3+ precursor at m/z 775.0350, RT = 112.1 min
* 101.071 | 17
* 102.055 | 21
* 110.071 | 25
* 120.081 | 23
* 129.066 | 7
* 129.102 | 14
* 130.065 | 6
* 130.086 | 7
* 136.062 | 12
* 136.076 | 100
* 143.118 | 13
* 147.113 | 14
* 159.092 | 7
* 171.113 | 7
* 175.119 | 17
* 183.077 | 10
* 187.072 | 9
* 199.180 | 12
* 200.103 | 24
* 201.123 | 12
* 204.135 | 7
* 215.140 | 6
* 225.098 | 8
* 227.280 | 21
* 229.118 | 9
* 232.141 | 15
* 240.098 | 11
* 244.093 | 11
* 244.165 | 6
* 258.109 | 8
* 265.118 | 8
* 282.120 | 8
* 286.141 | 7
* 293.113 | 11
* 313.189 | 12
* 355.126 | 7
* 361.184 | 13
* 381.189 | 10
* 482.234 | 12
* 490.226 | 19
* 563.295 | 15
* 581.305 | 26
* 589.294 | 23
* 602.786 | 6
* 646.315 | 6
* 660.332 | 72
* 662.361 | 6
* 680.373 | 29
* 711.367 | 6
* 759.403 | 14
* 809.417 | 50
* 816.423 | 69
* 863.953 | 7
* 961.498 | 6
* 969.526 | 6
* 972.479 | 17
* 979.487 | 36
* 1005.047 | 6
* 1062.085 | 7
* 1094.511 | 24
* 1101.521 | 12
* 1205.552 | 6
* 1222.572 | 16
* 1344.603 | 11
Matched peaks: 101.071: Q immonium; 102.055: E immonium; 110.071: H immonium; 136.076: Y immonium; 143.118: internal VA-28; 171.113: internal VA; 175.119: y1; 187.072: internal EG; 201.123: internal VT; 225.098: b2; 229.118: internal VE; 232.141: y2; 240.098: internal EQ-18; 244.093: internal QD; 258.109: internal EQ; 265.118: internal EY-28; 282.120: b3; 293.113: internal EY; 361.184: y3; 381.189: b4; 482.234: b5; 490.226: y4; 563.295: b6-18; 581.305: b6; 589.294: y5; 602.786: y11-18^2; 660.332: y6; 662.361: b7-18; 680.373: b7; 759.403: y7; 809.417: b8; 816.423: y8; 972.479: b9; 979.487: y9; 1094.511: y10; 1101.521: b10; 1205.552: y11-17; 1222.572: y11; 1344.603: b12
Peptide candidates:
1) SHGVTVVEYEQDYGVAVEEGR [very strong]
Mods: none; Formula: C100H151N27O37; Monoisotopic mass: 2322.0764 Da; Mass error: +2.9 ppm; Bond coverage: 19 of 20; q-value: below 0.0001; Observed mass: 2322.083 Da; Order not shown by the fragments: S1-H2

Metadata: The peptides result from digestion with trypsin. Peptide fragmentation: HCD.